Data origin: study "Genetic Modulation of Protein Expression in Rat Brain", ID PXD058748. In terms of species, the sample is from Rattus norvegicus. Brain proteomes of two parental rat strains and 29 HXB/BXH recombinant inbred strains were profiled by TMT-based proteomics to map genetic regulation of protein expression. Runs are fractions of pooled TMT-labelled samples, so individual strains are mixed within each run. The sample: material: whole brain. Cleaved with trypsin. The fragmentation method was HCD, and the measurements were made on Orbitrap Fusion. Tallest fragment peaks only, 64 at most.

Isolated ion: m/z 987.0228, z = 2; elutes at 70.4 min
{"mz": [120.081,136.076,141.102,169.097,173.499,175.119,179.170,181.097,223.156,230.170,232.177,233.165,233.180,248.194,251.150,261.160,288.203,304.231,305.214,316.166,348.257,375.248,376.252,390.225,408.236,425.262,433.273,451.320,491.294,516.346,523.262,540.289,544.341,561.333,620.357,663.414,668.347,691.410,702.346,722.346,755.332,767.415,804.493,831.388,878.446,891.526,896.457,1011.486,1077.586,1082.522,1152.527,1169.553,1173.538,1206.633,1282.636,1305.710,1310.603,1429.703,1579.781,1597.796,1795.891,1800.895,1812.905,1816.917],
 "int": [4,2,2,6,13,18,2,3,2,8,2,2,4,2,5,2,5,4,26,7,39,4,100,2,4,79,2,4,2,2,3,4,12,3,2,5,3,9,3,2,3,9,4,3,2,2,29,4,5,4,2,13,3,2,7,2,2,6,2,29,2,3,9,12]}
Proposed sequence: [TMTpro]-APAFLSADEVQDHLR
Assignment confidence: high, 99%
Mods: a TMTpro tag on the N-terminus
Monoisotopic mass: 1972.0339 Da
Matched intensity: 82%
Cleavages seen: 13 of 14
Organism: Rattus norvegicus
Order not fixed by the main ion series: P2-A3
Annotated peaks:
ion	m/z
Imm-F	120.081
int(PA-28)	141.102
int(PA)	169.097
y1	175.119
int(HL-28)	223.156
int(FL-28)	233.165
int(HL)	251.150
int(FL)	261.160
y2	288.203
intact tag	305.214
int(PAF)	316.166
a1	348.257
b1	376.252
y3-17	408.236
y3	425.262
a3	516.346
y4-17	523.262
y4	540.289
b3	544.341
a4	663.414
y5	668.347
b4	691.410
y6	767.415
b5	804.493
y7-18	878.446
b6	891.526
y7	896.457
y8	1011.486
b8	1077.586
y9	1082.522
y10-17	1152.527
y10	1169.553
b9	1206.633
y11	1282.636
b10	1305.710
y12	1429.703
y14-18	1579.781
y14	1597.796